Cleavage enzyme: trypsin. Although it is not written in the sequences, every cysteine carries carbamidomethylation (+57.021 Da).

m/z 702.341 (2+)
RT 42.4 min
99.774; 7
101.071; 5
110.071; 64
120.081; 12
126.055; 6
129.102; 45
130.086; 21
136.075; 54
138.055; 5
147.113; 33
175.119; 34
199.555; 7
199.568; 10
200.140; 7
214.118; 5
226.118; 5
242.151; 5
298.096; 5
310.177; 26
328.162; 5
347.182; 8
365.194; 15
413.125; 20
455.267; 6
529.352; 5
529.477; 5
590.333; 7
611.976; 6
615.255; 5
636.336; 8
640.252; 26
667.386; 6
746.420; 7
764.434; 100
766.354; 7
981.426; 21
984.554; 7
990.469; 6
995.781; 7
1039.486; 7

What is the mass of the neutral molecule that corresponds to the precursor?
Subtract 1.00728 from the m/z and multiply the result by 2: 1402.667 Da.

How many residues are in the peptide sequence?
11 residues long.

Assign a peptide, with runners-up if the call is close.
NLHCDPPFLYK
ID confidence: 99%
Not ruled out: none found

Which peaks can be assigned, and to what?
{"y6": 764.434, "imm H": 110.071, "imm Y": 136.075, "y1-H2O": 129.102, "y1": 147.113, "y2": 310.177, "b5": 640.252, "b8": 981.426, "y1-NH3": 130.086, "internal HCD": 413.125, "b3": 365.194, "imm F": 120.081, "b3-H2O": 347.182, "y8": 1039.486, "a2": 200.140, "internal PPFL": 455.267, "y5": 667.386, "internal HC": 298.096}

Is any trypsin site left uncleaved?
There are none.

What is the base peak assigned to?
m/z 764.434 represents y6, namely the last 6 residues (PPFLYK), charge 1+.

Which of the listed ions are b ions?
b3, b5 and b8.